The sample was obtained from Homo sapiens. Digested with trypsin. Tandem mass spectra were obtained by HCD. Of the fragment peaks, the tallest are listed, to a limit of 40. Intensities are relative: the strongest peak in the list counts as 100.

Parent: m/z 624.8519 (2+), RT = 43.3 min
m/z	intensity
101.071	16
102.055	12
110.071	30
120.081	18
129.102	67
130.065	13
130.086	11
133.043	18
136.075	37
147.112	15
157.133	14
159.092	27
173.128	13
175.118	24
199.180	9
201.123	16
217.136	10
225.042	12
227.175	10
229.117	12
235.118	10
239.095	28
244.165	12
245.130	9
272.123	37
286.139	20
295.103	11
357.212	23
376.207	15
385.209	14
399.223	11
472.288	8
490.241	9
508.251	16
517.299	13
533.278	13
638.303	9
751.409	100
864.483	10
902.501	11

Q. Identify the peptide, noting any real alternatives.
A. VGDLLPHVSSPK
Assignment confidence: 99%

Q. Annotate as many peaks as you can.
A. y1 +K at 147.11 | y2 +P at 244.17 | y5 +VSS at 517.30 | y7 +PH at 751.41 | y7++ at 376.21 | y8 +L at 864.48 | b3 +VGD at 272.12 | b4 +L at 385.21 | y1-NH3 at 130.09 | a2 at 129.10 | a4 at 357.21 | int. LL-CO at 199.18 | int. DL-CO at 201.12 | int. LL at 227.18 | int. DL at 229.12 | int. PH at 235.12 | int. GDL at 286.14 | int. GDLL at 399.22 | int. PHVSS at 508.25 | imm(H) at 110.07

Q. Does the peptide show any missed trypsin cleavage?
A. It has none.

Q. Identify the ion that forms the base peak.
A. That's y7 at m/z 751.409, in other words the last 7 residues (PHVSSPK), charge 1+.

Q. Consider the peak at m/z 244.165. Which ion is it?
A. m/z 244.165 corresponds to y2, i.e. the last 2 residues (PK), charge 1+.